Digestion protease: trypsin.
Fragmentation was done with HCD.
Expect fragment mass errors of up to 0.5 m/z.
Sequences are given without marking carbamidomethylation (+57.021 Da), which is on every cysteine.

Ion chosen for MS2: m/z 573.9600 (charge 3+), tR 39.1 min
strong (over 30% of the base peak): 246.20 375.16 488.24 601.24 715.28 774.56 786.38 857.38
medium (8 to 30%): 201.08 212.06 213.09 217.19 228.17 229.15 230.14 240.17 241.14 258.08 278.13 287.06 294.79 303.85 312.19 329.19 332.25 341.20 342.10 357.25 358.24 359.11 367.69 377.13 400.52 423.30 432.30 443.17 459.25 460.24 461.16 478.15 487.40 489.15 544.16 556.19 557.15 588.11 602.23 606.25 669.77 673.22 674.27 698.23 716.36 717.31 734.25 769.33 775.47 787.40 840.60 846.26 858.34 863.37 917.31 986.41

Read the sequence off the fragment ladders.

Precursor record: m/z 573.9600 | charge 3+ | neutral mass 1718.858 Da.

Start at 19.018 (water plus a proton) and follow the y series from the C-terminus:
y2 246.20: +227.18 = possibly A + R, or K/Q + V, or L/I + N
y3 375.16: +128.96 = E
y4 488.24: +113.08 = L/I
y5 601.24: +113.00 = L/I
y6 715.28: +114.04 = N
y7 786.38: +71.10 = A
y8 857.38: +71.00 = A
y9 986.41: +129.03 = E
Intact peptide (MH+) less the final y ion: 733.46 = residues left unassigned

The b-ion series, read from the N-terminus, with a start of 1.007 (one proton):
b2 230.14: +229.13 = possibly D + N, or K/Q + T
b3 377.13: +146.99 = F
b4 478.15: +101.02 = T
b5 606.25: +128.10 = K/Q
b6 734.25: +128.00 = K/Q
b7 863.37: +129.12 = E

The steps fix <gap 229.13>FT(K/Q)(K/Q)EAANLLE<gap 227.18>, where a mass stands for residues that they leave open. Read L as L or I.

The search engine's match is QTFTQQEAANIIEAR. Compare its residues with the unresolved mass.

QT accounts for the 229.13 gap (calc. 229.106).
AR accounts for the 227.18 gap (calc. 227.138).
The peptide's calculated mass is 1718.859 Da.

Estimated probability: 99%
Peaks accounted for: 212.06 (b2-H2O) | 230.14 (b2) | 246.20 (y2) | 359.11 (b3-H2O) | 375.16 (y3) | 377.13 (b3) | 432.30 (b7++) | 460.24 (b4-H2O) | 461.16 (b4-NH3) | 478.15 (b4) | 488.24 (y4) | 489.15 (y4 iso1) | 601.24 (y5) | 602.23 (y5 iso1) | 606.25 (b5) | 673.22 (b12++) | 715.28 (y6) | 716.36 (y6 iso1) | 734.25 (b6) | 786.38 (y7) | 787.40 (y7 iso1) | 857.38 (y8) | 858.34 (y8 iso1) | 863.37 (b7) | 986.41 (y9)